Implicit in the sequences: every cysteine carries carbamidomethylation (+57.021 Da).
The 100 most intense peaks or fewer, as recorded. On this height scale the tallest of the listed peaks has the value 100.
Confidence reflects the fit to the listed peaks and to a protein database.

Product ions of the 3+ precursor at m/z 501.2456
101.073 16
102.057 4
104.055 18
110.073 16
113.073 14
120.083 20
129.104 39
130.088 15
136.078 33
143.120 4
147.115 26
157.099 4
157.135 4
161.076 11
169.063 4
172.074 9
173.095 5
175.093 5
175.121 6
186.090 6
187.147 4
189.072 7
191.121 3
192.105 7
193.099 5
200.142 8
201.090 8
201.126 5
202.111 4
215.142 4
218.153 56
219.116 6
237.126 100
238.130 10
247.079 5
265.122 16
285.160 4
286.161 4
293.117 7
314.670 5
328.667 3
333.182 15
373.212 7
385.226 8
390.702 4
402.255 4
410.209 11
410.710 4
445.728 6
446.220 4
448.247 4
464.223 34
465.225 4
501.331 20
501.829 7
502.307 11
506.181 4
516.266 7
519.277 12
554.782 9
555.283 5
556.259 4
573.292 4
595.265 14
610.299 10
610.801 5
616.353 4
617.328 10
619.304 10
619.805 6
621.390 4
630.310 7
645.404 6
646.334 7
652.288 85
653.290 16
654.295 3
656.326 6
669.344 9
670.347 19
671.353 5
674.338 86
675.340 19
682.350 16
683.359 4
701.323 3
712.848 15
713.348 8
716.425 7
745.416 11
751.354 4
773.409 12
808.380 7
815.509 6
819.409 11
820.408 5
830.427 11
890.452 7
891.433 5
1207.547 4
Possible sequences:
#1 TYEAFAHYATEAK: confident, 99%
Modifications: none
Chemical formula: C69H96N16O22
Error: +17.6 ppm
Matched intensity: 39%
Cleavages seen: 8 of 12
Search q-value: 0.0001
Measured neutral mass: 1500.715 Da
Order taken from the database: T1-Y2, A4-F5, Y8-A9, T10-E11
Ion assignments:
147.115	y1
218.153	y2
448.247	y4
682.350	y6
819.409	y7
410.209	y7++
890.452	y8
445.728	y8++
554.782	y10++
619.304	y11++
265.122	b2
129.104	y1-H2O
130.088	y1-NH3
200.142	y2-H2O
201.126	y2-NH3
610.299	y11-H2O++
237.126	a2
102.057	immonium E
110.073	immonium H
120.083	immonium F
136.078	immonium Y
238.130	a2 isotope
410.710	y7++ isotope
555.283	y10++ isotope
610.801	y11-H2O++ isotope
619.805	y11++ isotope
683.359	y6 isotope
820.408	y7 isotope

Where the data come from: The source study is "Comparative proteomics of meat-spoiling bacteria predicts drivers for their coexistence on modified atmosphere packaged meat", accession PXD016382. Proteins were proteolysed with trypsin. Instrument and fragmentation method: Q Exactive HF-X, HCD.